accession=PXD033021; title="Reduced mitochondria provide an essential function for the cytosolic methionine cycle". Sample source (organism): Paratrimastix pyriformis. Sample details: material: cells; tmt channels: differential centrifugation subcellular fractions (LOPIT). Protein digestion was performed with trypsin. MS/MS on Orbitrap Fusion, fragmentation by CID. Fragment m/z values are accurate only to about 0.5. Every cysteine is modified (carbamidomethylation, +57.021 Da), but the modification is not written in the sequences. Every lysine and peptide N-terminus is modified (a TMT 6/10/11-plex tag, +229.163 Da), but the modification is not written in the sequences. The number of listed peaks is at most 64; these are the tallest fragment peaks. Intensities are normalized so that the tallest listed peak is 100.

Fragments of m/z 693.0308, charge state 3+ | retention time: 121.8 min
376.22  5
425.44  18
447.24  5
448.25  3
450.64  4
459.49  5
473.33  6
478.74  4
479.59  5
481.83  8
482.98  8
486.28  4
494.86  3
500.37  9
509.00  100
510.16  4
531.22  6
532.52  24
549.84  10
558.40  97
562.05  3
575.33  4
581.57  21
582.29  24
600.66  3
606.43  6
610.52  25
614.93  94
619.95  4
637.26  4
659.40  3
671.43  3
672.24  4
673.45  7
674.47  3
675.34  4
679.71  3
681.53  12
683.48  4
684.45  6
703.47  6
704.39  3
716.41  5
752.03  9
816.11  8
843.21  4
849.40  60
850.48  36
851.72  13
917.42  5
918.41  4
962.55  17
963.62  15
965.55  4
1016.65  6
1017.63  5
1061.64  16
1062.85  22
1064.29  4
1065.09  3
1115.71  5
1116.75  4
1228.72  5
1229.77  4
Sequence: VDSQGSNVVIPDSFDLR
Confidence: very strong
Modifications: only the fixed ones
Molecular formula: C87[13C]4H146N23[15N]O31
Bonds covered: 7 of 16
Organism: Paratrimastix pyriformis
Neutral mass: 2076.071 Da
Fragment ions: 425.44 is y7^2 | 481.83 is y8^2 | 509.00 is b8^2 | 558.40 is b9^2 | 614.93 is b10^2 | 637.26 is y5 | 659.40 is b4 | 681.53 is y12^2 | 716.41 is b5 | 849.40 is y7 | 850.48 is y7 isotope | 917.42 is b7 | 918.41 is b7 isotope | 962.55 is y8 | 1016.65 is b8 | 1017.63 is b8 isotope | 1061.64 is y9 | 1115.71 is b9 | 1116.75 is b9 isotope | 1228.72 is b10 | 1229.77 is b10 isotope